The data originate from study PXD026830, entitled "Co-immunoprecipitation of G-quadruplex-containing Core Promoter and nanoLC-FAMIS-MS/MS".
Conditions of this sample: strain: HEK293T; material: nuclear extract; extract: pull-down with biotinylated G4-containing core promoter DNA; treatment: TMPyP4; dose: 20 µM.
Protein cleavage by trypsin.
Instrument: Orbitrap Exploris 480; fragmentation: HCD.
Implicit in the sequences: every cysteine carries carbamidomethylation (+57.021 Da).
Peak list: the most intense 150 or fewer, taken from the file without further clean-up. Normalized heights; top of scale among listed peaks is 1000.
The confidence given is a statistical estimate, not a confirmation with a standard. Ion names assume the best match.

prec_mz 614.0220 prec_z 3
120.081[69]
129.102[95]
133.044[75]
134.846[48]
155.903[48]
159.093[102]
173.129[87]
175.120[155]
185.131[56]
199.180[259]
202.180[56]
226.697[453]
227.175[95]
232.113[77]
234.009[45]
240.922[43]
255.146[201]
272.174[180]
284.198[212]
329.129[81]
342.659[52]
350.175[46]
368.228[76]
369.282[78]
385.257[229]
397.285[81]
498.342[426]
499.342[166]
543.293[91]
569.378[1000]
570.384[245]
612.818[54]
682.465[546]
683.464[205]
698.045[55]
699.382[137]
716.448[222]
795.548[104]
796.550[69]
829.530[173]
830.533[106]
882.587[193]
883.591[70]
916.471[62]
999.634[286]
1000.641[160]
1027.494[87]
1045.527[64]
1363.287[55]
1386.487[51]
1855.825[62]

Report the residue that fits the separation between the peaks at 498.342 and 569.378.
The gap is 71.036, which matches alanine (A), residue mass 71.037.

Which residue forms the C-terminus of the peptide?
R = arginine.

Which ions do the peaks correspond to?
- 175.120: y1 +R
- 272.174: y2 +P
- 385.257: y3 +L
- 498.342: y4 +L
- 569.378: y5 +A
- 682.465: y6 +L
- 795.548: y7 +I
- 882.587: y8 +S
- 543.293: b4
- 699.382: b6 +GV
- 1045.527: b9 +CVS
- 255.146: y2-NH3
- 368.228: y3-NH3
- 1027.494: b9-H2O
- 185.131: int(LA)
- 133.044: imm. C(cam)
- 159.093: imm. W
- 499.342: y4 isotope
- 570.384: y5 isotope
- 683.464: y6 isotope
- 796.550: y7 isotope
- 883.591: y8 isotope

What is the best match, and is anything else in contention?
DKLWGVCVSILALLPR
Match confidence: almost certain, 99%
Looks chimeric with: LLGLLFPLLAR (2+, m/z 613.40): b2 227.175, b3 284.198, b4 397.285, y6 716.448, y7 829.530, y9 999.634